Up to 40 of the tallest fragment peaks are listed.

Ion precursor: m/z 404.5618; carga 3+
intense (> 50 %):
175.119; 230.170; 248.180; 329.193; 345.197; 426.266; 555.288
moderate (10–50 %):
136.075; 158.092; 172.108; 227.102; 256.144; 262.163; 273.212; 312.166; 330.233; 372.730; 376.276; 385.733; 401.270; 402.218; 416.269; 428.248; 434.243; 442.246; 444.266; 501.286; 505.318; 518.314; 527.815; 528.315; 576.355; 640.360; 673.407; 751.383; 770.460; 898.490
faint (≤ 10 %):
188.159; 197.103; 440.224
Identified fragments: 175.119 y1 +R, 329.193 y3 +PG, 555.288 y5 +PQ(+0.98), 434.243 y8(2+) +VGR, 345.197 b1 +(+229.16)-D, 444.266 b2 +V, 501.286 b3 +G, 442.246 b6(2+) +RPQ(+0.98), 158.092 y1-NH3, 312.166 y3-NH3, 440.224 y4-H2O, 751.383 y7-NH3, 640.360 b4-NH3, 416.269 a2, 227.102 internal PQ(+0.98), 230.170 whole tag
Sequences that fit:
- (+229.16)-DVGRPQ(+0.98)PGR (95%)
Error: +1.2 ppm; Backbone bonds with an ion: 6 of 8; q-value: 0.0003; Species: Homo sapiens; Precursor neutral mass: 1210.664 Da; Residues whose order the peaks leave open: P5-Q6, P7-G8

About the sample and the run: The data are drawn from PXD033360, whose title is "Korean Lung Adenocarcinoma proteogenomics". Sample origin: Homo sapiens. Conditions of this sample: material: lung tissue; clinical group: never-smoker lung adenocarcinoma without EGFR or ALK alteration; extract: tryptic peptides, high-pH reversed-phase fraction, global proteome; fraction: 17. Enzymatic digestion was performed using trypsin. Data were collected with HCD fragmentation on Q Exactive.